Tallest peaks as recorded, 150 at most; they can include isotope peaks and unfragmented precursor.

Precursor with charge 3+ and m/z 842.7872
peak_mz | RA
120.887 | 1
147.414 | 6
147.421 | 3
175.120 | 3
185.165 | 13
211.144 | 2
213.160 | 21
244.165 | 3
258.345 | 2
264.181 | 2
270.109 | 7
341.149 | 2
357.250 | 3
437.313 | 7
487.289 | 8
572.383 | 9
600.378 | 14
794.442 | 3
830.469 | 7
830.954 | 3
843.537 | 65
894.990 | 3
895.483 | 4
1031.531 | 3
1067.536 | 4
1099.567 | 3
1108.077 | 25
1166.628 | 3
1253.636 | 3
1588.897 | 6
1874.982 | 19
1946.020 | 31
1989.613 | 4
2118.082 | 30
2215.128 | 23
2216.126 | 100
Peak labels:
  175.12 y1
  185.17 a2
  213.16 b2
  270.11 PGD internal
  794.44 y14++
  1099.57 y21-NH3++
  1108.08 y21++
  1874.98 y17
  1946.02 y18
  2118.08 y20
  2215.13 y21
Assignment: VLVPGDASEAGVFSLRPATAYHIR, fairly high
Elemental formula: C114H180N32O33 | Theoretical neutral mass: 2525.3391 Da | Mass error: +0.3 ppm | Share of listed intensity explained: 40% | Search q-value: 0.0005

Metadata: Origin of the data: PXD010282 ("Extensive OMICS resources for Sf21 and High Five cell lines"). Organisms in this study: Spodoptera frugiperda and Trichoplusia ni. Proteins were cut into peptides with trypsin. The software merged each recognised isotope cluster into one peak at charge 1.